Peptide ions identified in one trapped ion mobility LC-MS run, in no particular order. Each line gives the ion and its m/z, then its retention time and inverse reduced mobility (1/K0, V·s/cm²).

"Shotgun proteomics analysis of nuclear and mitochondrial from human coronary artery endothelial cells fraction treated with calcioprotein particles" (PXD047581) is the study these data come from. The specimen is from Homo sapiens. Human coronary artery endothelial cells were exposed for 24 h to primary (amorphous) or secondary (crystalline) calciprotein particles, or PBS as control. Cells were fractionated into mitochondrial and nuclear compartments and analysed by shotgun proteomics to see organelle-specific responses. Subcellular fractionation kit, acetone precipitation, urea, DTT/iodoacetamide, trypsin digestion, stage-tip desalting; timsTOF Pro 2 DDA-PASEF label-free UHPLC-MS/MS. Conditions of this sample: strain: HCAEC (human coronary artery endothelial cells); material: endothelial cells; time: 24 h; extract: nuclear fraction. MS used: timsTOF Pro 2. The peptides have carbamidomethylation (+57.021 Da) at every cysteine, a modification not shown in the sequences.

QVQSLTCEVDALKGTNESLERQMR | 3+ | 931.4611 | 32.6 min | 1.075
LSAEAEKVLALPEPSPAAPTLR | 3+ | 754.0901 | 38.3 min | 1.018
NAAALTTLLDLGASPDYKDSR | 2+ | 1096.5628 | 43.6 min | 1.321
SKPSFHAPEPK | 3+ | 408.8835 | 9.2 min | 0.783
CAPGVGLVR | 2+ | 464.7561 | 17.0 min | 0.823
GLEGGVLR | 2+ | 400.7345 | 22.3 min | 0.755
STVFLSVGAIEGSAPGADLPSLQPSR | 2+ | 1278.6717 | 48.2 min | 1.302
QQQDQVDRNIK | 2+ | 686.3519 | 8.0 min | 0.971
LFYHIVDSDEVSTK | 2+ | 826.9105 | 26.7 min | 1.074
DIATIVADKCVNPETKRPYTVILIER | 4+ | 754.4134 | 37.5 min | 0.965
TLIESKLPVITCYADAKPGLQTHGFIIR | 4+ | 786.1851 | 42.1 min | 1.001
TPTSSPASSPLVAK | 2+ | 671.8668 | 15.8 min | 0.968
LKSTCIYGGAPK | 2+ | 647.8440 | 11.5 min | 0.951
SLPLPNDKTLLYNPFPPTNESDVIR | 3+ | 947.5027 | 46.2 min | 1.001
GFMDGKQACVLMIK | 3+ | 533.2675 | 33.0 min | 0.815
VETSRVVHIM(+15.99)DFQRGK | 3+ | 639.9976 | 29.2 min | 0.915
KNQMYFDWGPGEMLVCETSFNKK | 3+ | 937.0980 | 43.2 min | 1.119
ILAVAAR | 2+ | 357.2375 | 17.0 min | 0.742
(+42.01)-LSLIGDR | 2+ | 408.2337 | 18.6 min | 0.754
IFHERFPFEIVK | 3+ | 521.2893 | 34.4 min | 0.852
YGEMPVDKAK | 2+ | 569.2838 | 10.2 min | 0.906
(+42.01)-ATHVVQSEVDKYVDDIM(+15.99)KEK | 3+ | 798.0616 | 30.3 min | 0.995
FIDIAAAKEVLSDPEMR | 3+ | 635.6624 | 42.6 min | 0.869
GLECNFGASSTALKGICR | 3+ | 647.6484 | 28.0 min | 0.952
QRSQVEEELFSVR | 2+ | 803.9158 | 25.7 min | 1.053
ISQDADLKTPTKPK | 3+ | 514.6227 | 9.9 min | 0.814
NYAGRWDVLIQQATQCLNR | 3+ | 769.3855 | 44.4 min | 0.903
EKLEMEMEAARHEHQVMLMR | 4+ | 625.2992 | 24.0 min | 0.881
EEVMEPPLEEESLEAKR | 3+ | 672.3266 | 28.0 min | 0.927
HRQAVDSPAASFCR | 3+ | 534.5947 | 11.0 min | 0.768
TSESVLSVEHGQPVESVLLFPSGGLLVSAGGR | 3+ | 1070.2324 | 50.2 min | 1.084
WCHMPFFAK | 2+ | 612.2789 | 29.4 min | 0.914
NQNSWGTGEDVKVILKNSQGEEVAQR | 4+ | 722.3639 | 27.4 min | 0.920
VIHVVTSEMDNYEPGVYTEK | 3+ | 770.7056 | 29.7 min | 0.934
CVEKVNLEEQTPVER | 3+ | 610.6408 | 17.7 min | 0.914
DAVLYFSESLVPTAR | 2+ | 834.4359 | 46.6 min | 1.074
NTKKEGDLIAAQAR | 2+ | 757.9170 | 9.0 min | 1.006
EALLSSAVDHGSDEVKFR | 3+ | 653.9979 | 26.4 min | 0.902
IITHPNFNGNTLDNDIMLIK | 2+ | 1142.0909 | 41.3 min | 1.241
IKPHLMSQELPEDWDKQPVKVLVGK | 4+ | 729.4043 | 33.5 min | 0.946
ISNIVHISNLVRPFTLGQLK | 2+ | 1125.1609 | 43.7 min | 1.351
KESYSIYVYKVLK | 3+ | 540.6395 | 26.6 min | 0.825